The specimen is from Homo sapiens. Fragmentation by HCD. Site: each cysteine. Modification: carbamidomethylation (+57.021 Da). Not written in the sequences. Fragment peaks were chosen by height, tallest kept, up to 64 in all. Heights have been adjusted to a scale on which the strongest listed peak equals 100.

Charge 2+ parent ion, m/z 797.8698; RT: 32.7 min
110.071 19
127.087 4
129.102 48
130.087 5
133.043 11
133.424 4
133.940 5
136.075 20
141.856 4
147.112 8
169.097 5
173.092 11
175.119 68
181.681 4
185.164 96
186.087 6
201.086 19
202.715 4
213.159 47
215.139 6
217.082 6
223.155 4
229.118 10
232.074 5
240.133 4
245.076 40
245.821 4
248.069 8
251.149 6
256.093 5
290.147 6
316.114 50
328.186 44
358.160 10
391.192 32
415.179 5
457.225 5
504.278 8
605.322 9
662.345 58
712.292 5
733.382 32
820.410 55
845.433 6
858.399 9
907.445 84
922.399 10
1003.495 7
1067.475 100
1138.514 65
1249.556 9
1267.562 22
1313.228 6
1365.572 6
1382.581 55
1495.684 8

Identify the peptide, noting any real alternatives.
VLDEACSSAGTITDR
Confidence: confident
Next best: -

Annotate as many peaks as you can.
1067.475 -> y10 | 185.164 -> a2 | 907.445 -> y9 | 175.119 -> y1 | 1138.514 -> y11 | 662.345 -> y6 | 1382.581 -> y13 | 820.410 -> y8 | 316.114 -> int DEA | 213.159 -> b2 | 328.186 -> b3 | 245.076 -> int DE | 391.192 -> y3 | 733.382 -> y7 | 1267.562 -> y12 | 201.086 -> int EA | 133.043 -> imm(C(cam)) | 173.092 -> int EA-CO | 229.118 -> int LD | 358.160 -> int LDE | 605.322 -> y5 | 1249.556 -> y12-H2O | 248.069 -> int CS | 504.278 -> y4 | 215.139 -> int TI | 217.082 -> int TD | 290.147 -> y2 | 457.225 -> b4 | 232.074 -> int AC

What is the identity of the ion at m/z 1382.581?
Ion: y13. m/z: 1382.581. Corresponds to the last 13 residues (DEACSSAGTITDR), charge 1+.

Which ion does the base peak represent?
The m/z 1067.475 peak is y10, meaning the last 10 residues (CSSAGTITDR), charge 1+.

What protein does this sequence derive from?
Unconventional myosin-Ig (MYO1G, B0I1T2), residues 467 to 481.

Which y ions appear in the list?
y1, y2, y3, y4, y5, y6, y7, y8, y9, y10, y11, y12 and y13.